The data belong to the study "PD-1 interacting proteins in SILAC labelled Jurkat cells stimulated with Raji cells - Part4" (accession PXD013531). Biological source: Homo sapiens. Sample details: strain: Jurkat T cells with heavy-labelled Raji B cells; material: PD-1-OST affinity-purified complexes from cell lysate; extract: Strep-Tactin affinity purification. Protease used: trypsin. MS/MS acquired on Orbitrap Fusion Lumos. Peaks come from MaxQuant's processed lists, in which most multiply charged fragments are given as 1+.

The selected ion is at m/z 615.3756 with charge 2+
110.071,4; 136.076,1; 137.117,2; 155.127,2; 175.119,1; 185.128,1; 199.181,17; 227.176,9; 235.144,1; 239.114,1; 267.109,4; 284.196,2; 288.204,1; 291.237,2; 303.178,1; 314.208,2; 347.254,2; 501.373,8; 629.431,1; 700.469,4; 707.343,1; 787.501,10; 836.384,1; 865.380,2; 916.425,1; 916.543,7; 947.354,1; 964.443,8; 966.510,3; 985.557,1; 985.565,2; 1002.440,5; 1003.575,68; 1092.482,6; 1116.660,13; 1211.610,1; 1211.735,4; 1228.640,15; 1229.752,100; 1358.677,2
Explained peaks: 155.127 y1, 291.237 y2, 501.373 y4, 629.431 y5, 700.469 y6, 787.501 y7, 916.543 y8, 1003.575 y9, 1116.660 y10, 227.176 b2, 314.208 b3, 137.117 y1-H2O, 985.565 y9-H2O, 199.181 a2, 1229.752 parent, 347.254 internal PLK(+8)
Candidate: LLSESAQPLK(+8)K(+8), 0.99
Calculated mass: 1228.7362 Da
Precursor error: +0.4 ppm
Share of listed intensity explained: 78%
Taxon: Homo sapiens
Precursor neutral mass: 1228.737 Da